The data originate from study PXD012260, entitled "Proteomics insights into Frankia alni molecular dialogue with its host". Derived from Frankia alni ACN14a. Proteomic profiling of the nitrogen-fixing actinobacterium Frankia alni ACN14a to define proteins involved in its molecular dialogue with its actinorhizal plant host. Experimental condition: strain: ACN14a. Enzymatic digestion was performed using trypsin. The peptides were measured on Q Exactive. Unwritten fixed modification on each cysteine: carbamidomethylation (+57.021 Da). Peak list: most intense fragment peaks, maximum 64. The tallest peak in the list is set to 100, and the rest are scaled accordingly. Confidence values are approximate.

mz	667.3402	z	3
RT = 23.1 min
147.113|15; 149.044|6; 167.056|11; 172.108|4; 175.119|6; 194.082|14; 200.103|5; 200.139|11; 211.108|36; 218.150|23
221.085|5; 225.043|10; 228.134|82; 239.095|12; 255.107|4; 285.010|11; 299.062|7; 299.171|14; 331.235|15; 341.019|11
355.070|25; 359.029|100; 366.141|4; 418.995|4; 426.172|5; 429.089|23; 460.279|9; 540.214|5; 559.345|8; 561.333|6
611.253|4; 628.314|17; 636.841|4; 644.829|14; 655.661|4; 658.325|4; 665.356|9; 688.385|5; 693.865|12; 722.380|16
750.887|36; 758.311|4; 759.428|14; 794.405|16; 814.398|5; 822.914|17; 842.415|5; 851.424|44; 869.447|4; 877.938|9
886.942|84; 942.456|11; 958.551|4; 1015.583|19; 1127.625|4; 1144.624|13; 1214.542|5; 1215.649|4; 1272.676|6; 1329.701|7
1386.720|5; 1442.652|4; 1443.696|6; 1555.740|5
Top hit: VQAGGSGGGGGAEGAKAEVELAK
Conf.: very strong, 99%
Modifications: none | Molecular formula: C82H138N26O32 | Theoretical neutral mass: 1998.9970 Da | Error: +0.9 ppm | Matched intensity: 62%
Explained peaks: 147.113 (y1) | 218.150 (y2) | 331.235 (y3) | 460.279 (y4) | 559.345 (y5) | 688.385 (y6) | 759.428 (y7) | 958.551 (y9) | 1015.583 (y10) | 1144.624 (y11) | 1215.649 (y12) | 1272.676 (y13) | 636.841 (y13 2+) | 1329.701 (y14) | 665.356 (y14 2+) | 1386.720 (y15) | 693.865 (y15 2+) | 722.380 (y16 2+) | 750.887 (y17 2+) | 794.405 (y18 2+) | 822.914 (y19 2+) | 851.424 (y20 2+) | 886.942 (y21 2+) | 228.134 (b2) | 299.171 (b3) | 814.398 (y19-NH3 2+) | 842.415 (y20-H2O 2+) | 877.938 (y21-H2O 2+) | 942.456 (y22-NH3 2+) | 211.108 (b2-NH3) | 200.139 (a2) | 172.108 (internal QA-CO) | 200.103 (internal QA)